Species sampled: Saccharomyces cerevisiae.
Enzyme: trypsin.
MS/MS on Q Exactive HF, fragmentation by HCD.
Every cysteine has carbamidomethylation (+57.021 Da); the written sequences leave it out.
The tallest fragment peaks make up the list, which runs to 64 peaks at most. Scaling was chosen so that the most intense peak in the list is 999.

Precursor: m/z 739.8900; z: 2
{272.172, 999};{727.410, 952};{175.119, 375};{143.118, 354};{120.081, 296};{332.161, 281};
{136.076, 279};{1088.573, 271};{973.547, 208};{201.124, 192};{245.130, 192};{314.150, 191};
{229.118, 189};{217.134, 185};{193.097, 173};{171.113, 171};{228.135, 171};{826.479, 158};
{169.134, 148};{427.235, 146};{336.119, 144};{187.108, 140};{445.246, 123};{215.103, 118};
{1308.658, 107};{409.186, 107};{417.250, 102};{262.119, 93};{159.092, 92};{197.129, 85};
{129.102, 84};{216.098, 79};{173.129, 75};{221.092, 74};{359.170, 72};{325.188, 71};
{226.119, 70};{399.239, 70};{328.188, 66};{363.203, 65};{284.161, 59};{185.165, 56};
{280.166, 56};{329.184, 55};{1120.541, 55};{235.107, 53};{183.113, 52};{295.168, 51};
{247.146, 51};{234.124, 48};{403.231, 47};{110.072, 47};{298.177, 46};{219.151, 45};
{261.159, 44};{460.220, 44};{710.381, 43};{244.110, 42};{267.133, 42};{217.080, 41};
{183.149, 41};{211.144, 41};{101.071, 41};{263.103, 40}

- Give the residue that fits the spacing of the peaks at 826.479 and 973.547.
  Between the peaks lies a gap of 147.068, matching phenylalanine (F), for which the residue mass is 147.068.

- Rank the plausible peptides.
  GIGYDFVPQVLDR
ID confidence: very likely

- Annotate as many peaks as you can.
  175.119,y1 +R
403.231,y3 +LD
727.410,y6 +PQV
826.479,y7 +V
973.547,y8 +F
1088.573,y9 +D
1308.658,y11 +GY
171.113,b2 +GI
228.135,b3 +G
710.381,y6-NH3
143.118,a2
325.188,int. VPQ
328.188,int. VLD
336.119,int. GYD
101.071,immonium Q
120.081,immonium F
136.076,immonium Y

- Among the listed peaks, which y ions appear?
  y1, y3, y6, y7, y8, y9 and y11.

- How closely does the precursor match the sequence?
  The computed m/z is 739.8855; the error is therefore +6.0 ppm.